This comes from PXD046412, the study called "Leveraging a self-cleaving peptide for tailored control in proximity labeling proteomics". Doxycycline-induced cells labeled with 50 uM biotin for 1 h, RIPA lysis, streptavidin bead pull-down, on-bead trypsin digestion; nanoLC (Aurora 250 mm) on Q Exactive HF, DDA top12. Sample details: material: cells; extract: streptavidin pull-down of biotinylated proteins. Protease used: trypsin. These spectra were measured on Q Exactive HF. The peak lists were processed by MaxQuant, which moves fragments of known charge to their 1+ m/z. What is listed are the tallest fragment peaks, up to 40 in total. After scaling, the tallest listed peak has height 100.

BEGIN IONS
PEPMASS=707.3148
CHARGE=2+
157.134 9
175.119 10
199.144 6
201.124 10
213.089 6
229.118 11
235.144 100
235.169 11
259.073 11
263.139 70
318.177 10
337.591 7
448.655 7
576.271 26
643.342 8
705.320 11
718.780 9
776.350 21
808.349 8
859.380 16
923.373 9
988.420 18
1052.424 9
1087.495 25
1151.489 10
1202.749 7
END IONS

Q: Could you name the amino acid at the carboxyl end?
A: K, that is, lysine.

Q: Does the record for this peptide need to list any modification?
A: The answer is yes: oxidation on M5.

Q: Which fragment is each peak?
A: 199.144 [int(VV)]; 201.124 [int(VE-CO)]; 229.118 [int(VE)]; 235.144 [a2]; 263.139 [b2]; 318.177 [y3]; 576.271 [y6]; 705.320 [y7]; 776.350 [y8]; 923.373 [y9]; 1052.424 [y10]; 1087.495 [y11-CH4SO]; 1151.489 [y11]

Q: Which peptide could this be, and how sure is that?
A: YVVEM[+15.9949]AEGSNGNK
Confidence: strong, 90%
Runners-up: none in contention